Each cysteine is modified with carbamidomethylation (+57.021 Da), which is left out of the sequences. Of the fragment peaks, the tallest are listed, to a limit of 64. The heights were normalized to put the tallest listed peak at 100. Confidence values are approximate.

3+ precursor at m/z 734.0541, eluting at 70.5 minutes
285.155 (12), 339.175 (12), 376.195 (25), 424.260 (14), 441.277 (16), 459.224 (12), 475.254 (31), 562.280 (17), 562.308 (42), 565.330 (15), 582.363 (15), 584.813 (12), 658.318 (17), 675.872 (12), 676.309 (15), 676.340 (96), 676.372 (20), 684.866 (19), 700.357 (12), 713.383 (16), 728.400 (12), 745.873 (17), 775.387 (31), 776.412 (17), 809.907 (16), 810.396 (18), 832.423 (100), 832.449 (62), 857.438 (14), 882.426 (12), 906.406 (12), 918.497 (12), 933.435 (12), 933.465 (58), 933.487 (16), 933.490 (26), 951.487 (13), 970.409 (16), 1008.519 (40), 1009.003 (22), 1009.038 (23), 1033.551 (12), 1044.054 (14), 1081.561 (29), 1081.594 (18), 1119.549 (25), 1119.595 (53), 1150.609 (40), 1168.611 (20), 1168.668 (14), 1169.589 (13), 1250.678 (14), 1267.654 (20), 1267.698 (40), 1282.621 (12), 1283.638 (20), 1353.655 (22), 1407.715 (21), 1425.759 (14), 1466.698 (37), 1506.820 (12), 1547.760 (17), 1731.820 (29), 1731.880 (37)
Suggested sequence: LANGLIAGHAYSVTGVNSVNSR
ID confidence: confident, 99%
Share of listed intensity explained: 57%
Cleavages seen: 17 of 21
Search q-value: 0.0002
Protein match: Calpain-B (D915_000674, A0A4E0RJT9)
Position in protein: 303-324
Organism: Fasciola hepatica
Neutral mass: 2199.140 Da
Fragment ions: 832.423 y8; 676.340 y6; 933.465 y9; 1119.595 y11; 1150.609 b12-H2O; 1267.698 b13; 1008.519 y20^2; 1731.880 y17; 475.254 y4; 376.195 y3; 1353.655 y13; 1407.715 b15-H2O; 1168.611 b12; 684.866 b14^2; 1081.594 b11; 658.318 y6-H2O; 745.873 y14^2; 1547.760 y15; 713.383 b15^2; 809.907 y16^2; 565.330 b6-NH3; 582.363 b6; 1250.678 b13-NH3; 1044.054 y21^2; 857.438 y17-H2O^2; 1425.759 b15; 951.487 y19^2; 584.813 b12^2; 1282.621 y12; 1506.820 b16-H2O; 285.155 int(NGL); 675.872 b14-H2O^2

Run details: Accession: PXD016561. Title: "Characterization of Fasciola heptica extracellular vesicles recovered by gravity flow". Source organism: Fasciola hepatica. Extracellular vesicles from 5 h adult worm excretory-secretory culture, concentrated by gravity flow dialysis (1000 kDa) and 0.2 µm filtered; in-solution trypsin digestion, C18 stage tip, nanoLC-ESI-MS/MS on Orbitrap Fusion, Mascot/Scaffold search. Sample details: material: extracellular vesicles from excretory-secretory products; time: adult stage, 5 h culture; extract: gravity flow dialysis isolation. Proteins were cut into peptides with trypsin.